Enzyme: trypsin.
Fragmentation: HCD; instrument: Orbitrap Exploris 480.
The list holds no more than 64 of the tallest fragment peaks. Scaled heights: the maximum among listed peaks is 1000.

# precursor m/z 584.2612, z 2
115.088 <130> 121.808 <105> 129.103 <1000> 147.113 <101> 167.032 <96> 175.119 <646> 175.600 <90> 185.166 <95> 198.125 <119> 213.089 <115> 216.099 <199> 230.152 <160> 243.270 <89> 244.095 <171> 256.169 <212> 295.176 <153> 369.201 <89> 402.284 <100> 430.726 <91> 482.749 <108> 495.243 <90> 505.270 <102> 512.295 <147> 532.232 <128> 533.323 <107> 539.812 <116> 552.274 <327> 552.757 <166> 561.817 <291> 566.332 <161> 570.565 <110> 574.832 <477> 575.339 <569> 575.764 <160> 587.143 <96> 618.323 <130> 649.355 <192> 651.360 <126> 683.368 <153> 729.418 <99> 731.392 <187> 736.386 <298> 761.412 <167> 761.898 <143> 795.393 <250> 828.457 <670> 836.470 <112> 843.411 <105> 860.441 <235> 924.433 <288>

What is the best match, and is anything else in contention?
  NEEDM(+15.99)MKVR, fairly high, 90%
  NEEDMM(+15.99)KVR, very low, 5%

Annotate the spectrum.
y_1 175.119, y_7 924.433, y_6 795.393, a_2 216.099, y_6-CH4SO 731.392, b_2 244.095, y_4 533.323, y_3 402.284

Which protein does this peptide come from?
DNA-directed RNA polymerase subunit alpha (rpoA, A0A1M6GAI9, Desulfofundulus thermosubterraneus), residues 281 to 289.